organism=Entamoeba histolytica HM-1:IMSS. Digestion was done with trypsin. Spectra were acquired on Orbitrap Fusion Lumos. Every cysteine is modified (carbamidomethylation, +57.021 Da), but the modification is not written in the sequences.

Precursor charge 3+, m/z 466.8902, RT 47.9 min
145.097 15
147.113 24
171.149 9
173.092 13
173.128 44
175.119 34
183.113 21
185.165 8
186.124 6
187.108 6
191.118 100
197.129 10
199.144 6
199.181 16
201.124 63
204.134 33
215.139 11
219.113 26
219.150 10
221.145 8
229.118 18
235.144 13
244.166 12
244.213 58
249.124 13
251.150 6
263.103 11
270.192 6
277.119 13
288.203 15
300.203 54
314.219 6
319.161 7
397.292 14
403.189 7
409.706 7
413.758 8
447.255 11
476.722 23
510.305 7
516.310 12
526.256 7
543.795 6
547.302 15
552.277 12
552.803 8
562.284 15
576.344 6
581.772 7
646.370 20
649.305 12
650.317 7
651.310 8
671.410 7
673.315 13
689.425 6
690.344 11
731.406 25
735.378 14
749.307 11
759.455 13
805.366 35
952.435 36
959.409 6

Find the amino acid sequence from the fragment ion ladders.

Charge 3+ and m/z 466.8902 put the neutral mass of the precursor at 1397.649 Da.

y ions read from the C-terminal end; the starting point is water plus a proton (19.018):
y1 147.113: +128.095 = K
y2 204.134: +57.021 = G
y3 319.161: +115.027 = D
y4 447.255: +128.094 = K
y5 562.284: +115.029 = D
y6 690.344: +128.060 = Q
y7 805.366: +115.022 = D
y8 952.435: +147.069 = F
Interval from the last y ion to the full peptide (MH+): 446.22 = residues not identified by this step

Putting the steps together: (446.22 Da)FDQDKDGK. This is not a full sequence.

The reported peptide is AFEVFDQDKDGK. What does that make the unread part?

446.22: AFEV, 446.217 by calculation
Total: 1397.646 Da calculated, 1397.649 Da from the precursor.

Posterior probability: 0.99
Ions assigned: y_1 (147.113), y_2-18 (186.124), y_2-17 (187.108), a_2 (191.118), y_2 (204.134), b_2 (219.113), y_3 (319.161), y_7^2 (403.189), y_4 (447.255), y_8^2 (476.722), y_9^2 (526.256), y_5 (562.284), y_10-18^2 (581.772), y_6-17 (673.315), y_6 (690.344), y_7 (805.366), y_8 (952.435)